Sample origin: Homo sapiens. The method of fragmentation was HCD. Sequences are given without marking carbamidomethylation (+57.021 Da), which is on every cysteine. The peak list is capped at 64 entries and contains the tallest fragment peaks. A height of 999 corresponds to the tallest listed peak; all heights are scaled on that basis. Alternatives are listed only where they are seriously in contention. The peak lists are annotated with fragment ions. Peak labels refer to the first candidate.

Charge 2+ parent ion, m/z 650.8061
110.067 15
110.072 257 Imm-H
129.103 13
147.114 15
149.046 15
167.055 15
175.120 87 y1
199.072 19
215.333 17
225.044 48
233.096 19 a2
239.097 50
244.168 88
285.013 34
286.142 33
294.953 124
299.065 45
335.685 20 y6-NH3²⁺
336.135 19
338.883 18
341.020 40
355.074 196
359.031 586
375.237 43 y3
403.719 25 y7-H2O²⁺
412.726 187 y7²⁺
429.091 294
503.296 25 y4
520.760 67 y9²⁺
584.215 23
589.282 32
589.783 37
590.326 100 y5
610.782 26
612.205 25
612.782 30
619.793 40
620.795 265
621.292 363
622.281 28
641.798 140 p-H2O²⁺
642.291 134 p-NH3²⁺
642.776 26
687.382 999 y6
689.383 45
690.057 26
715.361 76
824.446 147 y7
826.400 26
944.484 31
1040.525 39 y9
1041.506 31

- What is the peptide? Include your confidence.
  EMSEHPSQTVR
Assignment confidence: near certain, 99%
Next best: nothing close

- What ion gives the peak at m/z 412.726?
  The m/z 412.726 peak is y7²⁺, meaning the last 7 residues (HPSQTVR), charge 2+.

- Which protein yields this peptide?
  Leucine-rich repeat flightless-interacting protein 1 (LRRFIP1, Q32MZ4), residues 751 to 761.

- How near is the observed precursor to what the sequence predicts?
  The m/z should be 650.8012 in theory, so the error is +7.6 ppm.

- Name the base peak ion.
  At m/z 687.382: y6, corresponding to the last 6 residues (PSQTVR), charge 1+.